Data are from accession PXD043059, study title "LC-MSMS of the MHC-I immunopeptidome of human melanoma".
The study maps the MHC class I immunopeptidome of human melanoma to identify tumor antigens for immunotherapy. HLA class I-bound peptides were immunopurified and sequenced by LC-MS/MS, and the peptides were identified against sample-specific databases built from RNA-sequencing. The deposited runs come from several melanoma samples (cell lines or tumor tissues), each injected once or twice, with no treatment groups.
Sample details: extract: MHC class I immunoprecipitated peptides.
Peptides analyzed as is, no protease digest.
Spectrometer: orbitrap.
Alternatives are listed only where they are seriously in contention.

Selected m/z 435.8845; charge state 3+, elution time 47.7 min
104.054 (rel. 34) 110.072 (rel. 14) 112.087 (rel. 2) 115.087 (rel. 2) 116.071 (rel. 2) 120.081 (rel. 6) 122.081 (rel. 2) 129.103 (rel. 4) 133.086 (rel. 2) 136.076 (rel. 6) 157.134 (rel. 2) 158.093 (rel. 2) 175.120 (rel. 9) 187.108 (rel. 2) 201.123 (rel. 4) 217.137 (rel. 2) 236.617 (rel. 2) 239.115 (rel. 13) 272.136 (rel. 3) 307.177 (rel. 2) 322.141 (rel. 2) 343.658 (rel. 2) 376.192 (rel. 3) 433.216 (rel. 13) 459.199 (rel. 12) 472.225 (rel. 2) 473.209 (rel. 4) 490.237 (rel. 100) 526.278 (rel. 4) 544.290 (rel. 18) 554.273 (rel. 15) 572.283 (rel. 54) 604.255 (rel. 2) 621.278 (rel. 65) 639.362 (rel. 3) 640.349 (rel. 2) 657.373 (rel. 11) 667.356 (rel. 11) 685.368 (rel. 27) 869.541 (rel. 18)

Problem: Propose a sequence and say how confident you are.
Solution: HTYGLIMGGSNR [99%]

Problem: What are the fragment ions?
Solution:
y1 175.120
y3 376.192
y4 433.216
y5 490.237
y6 621.278
b2 239.115
b4 459.199
b5 572.283
b6 685.368
y1-17 158.093
y2-17 272.136
y5-18 472.225
y5-17 473.209
y5-18(2+) 236.617
y6-17 604.255
b5-18 554.273
b6-18 667.356
a5 544.290
a6 657.373
int TYG 322.141
imm(M) 104.054
imm(H) 110.072
imm(R-17) 112.087
imm(Y) 136.076